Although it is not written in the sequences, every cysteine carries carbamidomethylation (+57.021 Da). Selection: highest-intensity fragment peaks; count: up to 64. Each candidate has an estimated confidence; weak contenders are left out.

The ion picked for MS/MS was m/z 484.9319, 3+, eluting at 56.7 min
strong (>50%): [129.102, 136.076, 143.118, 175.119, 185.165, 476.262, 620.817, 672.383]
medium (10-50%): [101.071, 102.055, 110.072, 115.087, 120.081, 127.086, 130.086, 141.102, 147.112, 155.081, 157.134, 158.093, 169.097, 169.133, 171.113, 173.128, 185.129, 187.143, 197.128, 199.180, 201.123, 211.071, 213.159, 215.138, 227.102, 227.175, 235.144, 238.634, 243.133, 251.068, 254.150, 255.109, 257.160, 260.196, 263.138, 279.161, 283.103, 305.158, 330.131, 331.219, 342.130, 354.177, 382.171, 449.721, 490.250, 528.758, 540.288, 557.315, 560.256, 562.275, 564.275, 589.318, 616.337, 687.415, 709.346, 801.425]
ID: VLLASAPEDPERR, 0.99
Calculated monoisotopic mass: 1451.7732 Da; Backbone bonds with an ion: 7 of 12; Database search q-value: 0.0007; From protein: Uncharacterized protein (D9Q98_003175, A0A9D4TS88); Location: 362-374; Observed mass: 1451.774 Da
Fragment matches:
  102.055 E immonium
  158.093 y1-17
  175.119 y1
  185.165 a2
  213.159 b2
  279.161 y4^2
  331.219 y2
  342.130 PED internal
  449.721 y7^2
  528.758 y9^2
  540.288 y4-17
  557.315 y4
  564.275 y10^2
  620.817 y11^2

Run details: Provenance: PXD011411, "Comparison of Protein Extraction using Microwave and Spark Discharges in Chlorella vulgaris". The origin of the sample is Chlorella vulgaris. Conditions of this sample: material: whole cells; treatment: spark discharge; extract: pellet; time: directly processed. The peptides come from proteins digested with trypsin. Setup: Q Exactive, HCD.